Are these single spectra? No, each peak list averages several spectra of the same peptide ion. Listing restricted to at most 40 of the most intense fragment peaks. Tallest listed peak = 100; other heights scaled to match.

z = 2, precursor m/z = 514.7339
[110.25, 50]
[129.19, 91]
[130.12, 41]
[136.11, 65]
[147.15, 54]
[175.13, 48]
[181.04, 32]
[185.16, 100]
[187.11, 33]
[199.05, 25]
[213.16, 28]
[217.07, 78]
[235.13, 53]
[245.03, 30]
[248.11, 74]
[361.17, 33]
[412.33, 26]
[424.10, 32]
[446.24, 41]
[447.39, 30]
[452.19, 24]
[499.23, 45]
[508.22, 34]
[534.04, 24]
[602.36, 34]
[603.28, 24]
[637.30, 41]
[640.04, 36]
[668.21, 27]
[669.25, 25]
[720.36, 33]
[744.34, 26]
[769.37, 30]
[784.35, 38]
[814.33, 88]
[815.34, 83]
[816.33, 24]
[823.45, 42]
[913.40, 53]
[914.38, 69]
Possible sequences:
1. DEM(+15.99)EFITK, 0.99
Modified residues: oxidation on M3
Calculated mass: 1027.4532 Da
Share of listed intensity explained: 26%
Residues the ladder does not order: none
Labelled peaks:
m/z 217.07: a2
m/z 248.11: y2
m/z 147.15: y1
m/z 913.40: y7
m/z 637.30: y5
m/z 784.35: y6
m/z 508.22: y4
m/z 361.17: y3
m/z 245.03: b2
m/z 668.21: b5

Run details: The sample is from Zea mays. Dissociation method: HCD. The fragment scans are low resolution (about ±0.5 m/z).